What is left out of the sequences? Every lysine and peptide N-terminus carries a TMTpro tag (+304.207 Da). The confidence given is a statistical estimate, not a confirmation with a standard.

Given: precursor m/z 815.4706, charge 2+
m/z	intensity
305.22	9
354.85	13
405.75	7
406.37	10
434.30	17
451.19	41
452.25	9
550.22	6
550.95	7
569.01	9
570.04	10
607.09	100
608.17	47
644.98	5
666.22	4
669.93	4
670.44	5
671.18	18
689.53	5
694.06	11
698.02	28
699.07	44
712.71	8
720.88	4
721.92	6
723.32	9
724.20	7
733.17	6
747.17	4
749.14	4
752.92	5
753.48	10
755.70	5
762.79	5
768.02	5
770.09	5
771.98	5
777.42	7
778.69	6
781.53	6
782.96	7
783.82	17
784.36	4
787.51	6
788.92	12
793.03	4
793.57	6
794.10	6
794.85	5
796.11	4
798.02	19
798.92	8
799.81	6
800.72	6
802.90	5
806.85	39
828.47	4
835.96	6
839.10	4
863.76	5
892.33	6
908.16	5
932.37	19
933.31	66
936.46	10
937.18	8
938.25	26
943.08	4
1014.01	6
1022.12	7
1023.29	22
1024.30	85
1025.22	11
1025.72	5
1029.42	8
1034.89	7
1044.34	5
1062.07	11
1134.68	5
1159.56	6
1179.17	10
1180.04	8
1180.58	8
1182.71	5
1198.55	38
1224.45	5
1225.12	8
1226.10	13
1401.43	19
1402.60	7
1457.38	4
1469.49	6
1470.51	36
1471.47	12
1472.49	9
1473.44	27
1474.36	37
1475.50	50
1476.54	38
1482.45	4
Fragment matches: y1 (451.19), y2 (550.22), y3 (607.09), y6 (932.37), y8 (1224.45), b2 (569.01), b3 (698.02), b5 (908.16), b6 (1023.29), b8 (1179.17), y7-NH3 (1044.34), y1 isotope (452.25), y3 isotope (608.17), b8 isotope (1180.04)
Sequence: TYEPIDGVK (secure)
Molecular formula: C62[13C]14H122N12[15N]4O22 | Calculated monoisotopic mass: 1628.9271 Da | Backbone bonds with an ion: 7 of 8 | Neutral mass: 1628.927 Da | Stretches of unproven order: P4-I5

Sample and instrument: The sample under study is from Bacillus phage SPO1. The proteins had been digested by trypsin. MS/MS on Orbitrap Eclipse, fragmentation by CID. Fragment m/z values are accurate only to about 0.5.